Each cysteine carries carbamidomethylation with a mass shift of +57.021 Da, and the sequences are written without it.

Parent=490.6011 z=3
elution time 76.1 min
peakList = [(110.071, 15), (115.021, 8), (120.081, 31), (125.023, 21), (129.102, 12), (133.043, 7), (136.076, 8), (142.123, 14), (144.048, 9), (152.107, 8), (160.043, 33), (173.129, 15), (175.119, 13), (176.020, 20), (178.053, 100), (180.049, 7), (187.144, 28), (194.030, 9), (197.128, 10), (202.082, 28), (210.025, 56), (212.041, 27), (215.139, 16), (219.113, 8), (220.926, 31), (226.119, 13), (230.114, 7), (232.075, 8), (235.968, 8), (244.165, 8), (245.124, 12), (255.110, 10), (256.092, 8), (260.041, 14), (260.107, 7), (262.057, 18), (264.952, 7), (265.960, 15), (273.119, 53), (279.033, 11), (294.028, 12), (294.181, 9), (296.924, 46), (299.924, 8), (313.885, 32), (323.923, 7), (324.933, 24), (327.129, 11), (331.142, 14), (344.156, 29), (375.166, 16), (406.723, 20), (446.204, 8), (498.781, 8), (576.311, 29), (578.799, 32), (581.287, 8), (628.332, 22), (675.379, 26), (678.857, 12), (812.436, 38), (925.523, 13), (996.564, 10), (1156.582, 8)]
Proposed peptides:
1. LTVCALHVTQTAR, probability 0.99
PTMs: only the fixed ones
Chemical formula: C62H108N20O19S
Mass error: -0.4 ppm
Bond coverage: 9 of 12
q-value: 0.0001
From protein: Large ribosomal subunit protein eL18 (RpL18, Q9VS34)
Taxon: Drosophila melanogaster
Observed mass: 1468.781 Da
Order taken from the database: T9-A12
Peaks accounted for: 175.119 y1; 576.311 y5; 675.379 y6; 812.436 y7; 406.723 y7^2; 925.523 y8; 996.564 y9; 498.781 y9^2; 1156.582 y10; 578.799 y10^2; 628.332 y11^2; 678.857 y12^2; 215.139 b2; 197.128 b2-H2O; 187.144 a2; 331.142 int VCA; 110.071 imm. H; 133.043 imm. C(cam)

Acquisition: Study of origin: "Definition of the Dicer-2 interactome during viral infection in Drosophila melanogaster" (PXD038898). Derived from Drosophila melanogaster. Conditions of this sample: material: whole adult flies; extract: anti-GFP immunoprecipitate. Proteolysis was carried out with trypsin. Spectra from Q Exactive.